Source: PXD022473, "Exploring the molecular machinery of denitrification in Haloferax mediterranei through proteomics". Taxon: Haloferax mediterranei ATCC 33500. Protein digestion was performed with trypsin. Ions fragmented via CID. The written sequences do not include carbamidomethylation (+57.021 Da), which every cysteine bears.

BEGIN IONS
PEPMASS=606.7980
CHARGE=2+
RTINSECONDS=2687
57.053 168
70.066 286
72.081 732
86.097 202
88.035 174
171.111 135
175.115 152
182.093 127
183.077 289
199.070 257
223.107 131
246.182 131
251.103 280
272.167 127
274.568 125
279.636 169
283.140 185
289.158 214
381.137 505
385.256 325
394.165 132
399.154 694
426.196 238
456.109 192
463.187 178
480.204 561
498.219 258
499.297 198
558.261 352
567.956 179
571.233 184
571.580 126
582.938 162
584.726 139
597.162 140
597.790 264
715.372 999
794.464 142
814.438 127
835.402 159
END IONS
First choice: (pyro)-QADTVSENPLR
Match probability: 0.99
Modified residues: cyclisation to pyroglutamate on the N-terminus; Elemental formula: C50H81N15O20; Precursor mass error: +2.7 ppm; Explained intensity: 54%; Cleavages seen: 5 of 10; Measured neutral mass: 1211.581 Da; Residues the ladder does not order: Q1-A2, D3-T4, S6-E7, P9-R11
Fragment annotation:
mz,ion
385.256,y3
499.297,y4
715.372,y6
814.438,y7
183.077,b2
399.154,b4
498.219,b5
381.137,b4-18
480.204,b5-18
597.790,precursor-18^2
70.066,imm P
72.081,imm V
86.097,imm L/I